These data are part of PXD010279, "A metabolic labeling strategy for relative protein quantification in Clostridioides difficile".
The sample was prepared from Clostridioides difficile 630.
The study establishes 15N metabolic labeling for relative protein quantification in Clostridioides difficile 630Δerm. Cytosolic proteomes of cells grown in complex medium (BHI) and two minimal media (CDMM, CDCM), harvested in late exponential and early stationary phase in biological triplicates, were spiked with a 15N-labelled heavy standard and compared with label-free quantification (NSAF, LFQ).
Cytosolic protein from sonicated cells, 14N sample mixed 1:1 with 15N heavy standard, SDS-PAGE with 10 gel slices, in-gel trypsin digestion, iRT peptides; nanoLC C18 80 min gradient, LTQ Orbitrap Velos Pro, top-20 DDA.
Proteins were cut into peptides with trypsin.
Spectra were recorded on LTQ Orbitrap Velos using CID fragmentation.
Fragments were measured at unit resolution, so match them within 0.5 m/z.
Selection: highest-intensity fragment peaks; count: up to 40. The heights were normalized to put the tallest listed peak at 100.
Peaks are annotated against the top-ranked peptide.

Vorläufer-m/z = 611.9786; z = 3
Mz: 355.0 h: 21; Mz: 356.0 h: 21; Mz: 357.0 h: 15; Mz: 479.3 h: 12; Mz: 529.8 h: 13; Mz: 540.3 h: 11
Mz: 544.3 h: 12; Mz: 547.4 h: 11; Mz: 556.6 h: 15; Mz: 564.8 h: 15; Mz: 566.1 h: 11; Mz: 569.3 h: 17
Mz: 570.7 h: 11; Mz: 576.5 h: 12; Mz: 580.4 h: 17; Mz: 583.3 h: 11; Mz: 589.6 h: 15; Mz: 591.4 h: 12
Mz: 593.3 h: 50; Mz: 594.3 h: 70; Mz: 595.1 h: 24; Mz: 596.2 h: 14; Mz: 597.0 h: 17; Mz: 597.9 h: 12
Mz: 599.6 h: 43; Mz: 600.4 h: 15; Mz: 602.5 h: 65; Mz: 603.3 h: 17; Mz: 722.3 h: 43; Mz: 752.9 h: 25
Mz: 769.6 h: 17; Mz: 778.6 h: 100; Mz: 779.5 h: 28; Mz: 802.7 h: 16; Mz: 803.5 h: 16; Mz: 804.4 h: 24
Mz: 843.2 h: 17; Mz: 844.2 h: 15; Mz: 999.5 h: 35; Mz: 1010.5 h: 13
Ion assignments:
479.3  y4
594.3  y5 +D
722.3  y6 +Q
540.3  y9++ +EDL
804.4  y15++
569.3  b6
999.5  b10
556.6  b11++ +L
595.1  y5 13C
Peptide matches: {"LIGVGESVEDLQDFNAK": "99%"}
Mods: none; Theoretical neutral mass: 1832.9156 Da; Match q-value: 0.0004; Protein match: Signal recognition particle receptor FtsY (ftsY, Q18BB1); Residues: 401-417; Order not fixed by the main ion series: G3-E6, S7-V8, E9-D10, F14-K17